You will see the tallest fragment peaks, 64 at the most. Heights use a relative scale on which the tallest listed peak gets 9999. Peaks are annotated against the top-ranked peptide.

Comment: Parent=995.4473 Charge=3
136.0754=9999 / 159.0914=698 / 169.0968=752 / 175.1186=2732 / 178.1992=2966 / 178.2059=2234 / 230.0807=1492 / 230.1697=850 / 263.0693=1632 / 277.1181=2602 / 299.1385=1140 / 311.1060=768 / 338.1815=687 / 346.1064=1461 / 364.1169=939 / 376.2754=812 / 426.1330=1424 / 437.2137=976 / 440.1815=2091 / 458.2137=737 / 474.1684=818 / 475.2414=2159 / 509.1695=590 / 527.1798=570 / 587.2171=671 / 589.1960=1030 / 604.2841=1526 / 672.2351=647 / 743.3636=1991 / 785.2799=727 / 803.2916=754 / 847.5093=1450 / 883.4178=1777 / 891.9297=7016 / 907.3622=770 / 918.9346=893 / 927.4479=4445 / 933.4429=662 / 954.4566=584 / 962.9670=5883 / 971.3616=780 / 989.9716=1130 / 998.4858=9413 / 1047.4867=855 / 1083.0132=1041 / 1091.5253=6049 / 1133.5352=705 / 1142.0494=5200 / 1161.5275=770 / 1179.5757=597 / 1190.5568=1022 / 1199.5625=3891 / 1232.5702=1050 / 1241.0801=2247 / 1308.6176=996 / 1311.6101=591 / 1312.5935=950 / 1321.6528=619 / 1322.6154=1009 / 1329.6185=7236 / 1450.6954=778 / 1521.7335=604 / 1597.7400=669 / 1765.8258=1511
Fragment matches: [(175.1186, "y1 +R"), (338.1815, "y2 +Y"), (475.2414, "y3 +H"), (604.2841, "y4 +E"), (933.4429, "y7 +SLE"), (1047.4867, "y8 +N"), (1161.5275, "y9 +N"), (1232.5702, "y10 +A"), (1329.6185, "y11 +P"), (743.3636, "y12 2+ +R"), (891.9297, "y15 2+ +PAE"), (927.4479, "y16 2+ +A"), (962.9670, "y17 2+ +A"), (998.4858, "y18 2+ +A"), (1091.5253, "y19 2+ +W"), (1142.0494, "y20 2+ +T"), (1199.5625, "y21 2+ +D"), (277.1181, "b2 +[+42.0106]-AY"), (440.1815, "b3 +Y"), (587.2171, "b4 +M[+15.9949]"), (803.2916, "b6 +DT"), (458.2137, "y3-NH3"), (1311.6101, "y11-H2O"), (1312.5935, "y11-NH3"), (1597.7400, "y13-NH3"), (1765.8258, "y15-NH3"), (883.4178, "y15-NH3 2+"), (918.9346, "y16-NH3 2+"), (954.4566, "y17-NH3 2+"), (989.9716, "y18-NH3 2+"), (1083.0132, "y19-NH3 2+"), (1133.5352, "y20-NH3 2+"), (1190.5568, "y21-H2O 2+"), (785.2799, "b6-H2O"), (971.3616, "b7-H2O"), (169.0968, "internal-AP"), (263.0693, "internal-M[+15.9949]D"), (311.1060, "internal-YM[+15.9949]"), (346.1064, "internal-M[+15.9949]DT-H2O"), (364.1169, "internal-M[+15.9949]DT"), (426.1330, "internal-YM[+15.9949]D"), (474.1684, "internal-YYM[+15.9949]"), (527.1798, "internal-YM[+15.9949]DT"), (589.1960, "internal-YYM[+15.9949]D"), (136.0754, "Y immonium"), (159.0914, "W immonium")]
Candidates: {"[+42.0106]-AYYM[+15.9949]DTWAAAPAERPANNSLEEHYR": "very strong, 99%"}
Mods: acetylation on the N-terminus and oxidation on M4
Formula: C131H186N36O43S
Calculated mass: 2983.3195 Da
Intensity explained: 83%
Bond coverage: 19 of 24
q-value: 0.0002
From protein: Isoform 2 of Protein mono-ADP-ribosyltransferase PARP9 (Parp9, Q8CAS9-2)
Protein positions: 2-26
Organism: Mus musculus
Observed mass: 2983.320 Da

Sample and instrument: The origin of the sample is Mus musculus. Experimental condition: run type: fraction series; material: liver; genotype: Hlcs floxed; time: 24 h fasted; tmt mix: eGFP-injected control and iCre-injected Hlcs liver knockout; fraction: 5. For digestion, trypsin was used. For these measurements the instrument was Orbitrap Fusion Lumos and fragmentation was done by HCD.